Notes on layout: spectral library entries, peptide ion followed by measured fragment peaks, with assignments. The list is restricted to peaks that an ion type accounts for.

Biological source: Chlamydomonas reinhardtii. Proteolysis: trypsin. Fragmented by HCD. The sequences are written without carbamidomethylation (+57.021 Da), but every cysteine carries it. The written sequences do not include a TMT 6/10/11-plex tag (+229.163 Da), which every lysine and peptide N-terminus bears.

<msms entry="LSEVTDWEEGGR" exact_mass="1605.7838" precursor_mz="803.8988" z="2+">
<mzs>112.087 158.092 159.091 175.118 215.113 230.169 272.134 289.161 315.258 343.253 401.176 418.203 430.285 531.332 547.245 559.327 630.400 658.395 733.324 759.442 794.891 848.350 856.458 874.469 949.398 1032.552 1048.466 1060.543 1177.508 1189.590 1264.539 1318.632</mzs>
<intensities>5 14 17 16 5 62 8 32 21 24 5 24 13 9 4 32 5 18 100 10 9 6 5 74 9 5 14 12 7 12 33 6</intensities>
<ann>"immonium R-NH3" "y1-NH3" "immonium W" "y1" "y2-NH3" "whole tag" "y3-NH3" "y3" "a1" "b1" "y4-NH3" "y4" "b2" "a3" "y5" "b3" "a4" "b4" "y6" "b5" "precursor-H2O^2" "y7" "b6-H2O" "b6" "y8" "a7" "y9" "b7" "y10" "b8" "y11" "b9"</ann>
</msms>
Estimated confidence: 99%

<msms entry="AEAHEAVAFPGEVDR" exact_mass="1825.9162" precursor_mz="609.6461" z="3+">
<mzs>110.071 120.080 175.118 229.117 230.169 284.122 286.138 319.675 336.667 383.191 384.196 389.212 419.714 430.248 469.248 473.290 498.217 501.284 575.275 638.342 655.302 672.327 767.385 819.395 838.422 890.432 989.500 1060.536</mzs>
<intensities>51 7 36 10 8 12 20 72 8 6 100 6 95 19 11 5 7 51 13 16 9 47 5 14 5 27 12 12</intensities>
<ann>"immonium H" "immonium F" "y1" "internal EV" "whole tag" "internal PGE" "internal GEV" "b4^2" "y6^2" "internal PGEV" "b5^2" "y3" "b6^2" "b2" "b7^2" "a3" "internal PGEVD" "b3" "y5" "b4" "y6-NH3" "y6" "b5" "y7" "b6" "y8" "y9" "y10"</ann>
</msms>
Estimated confidence: 99%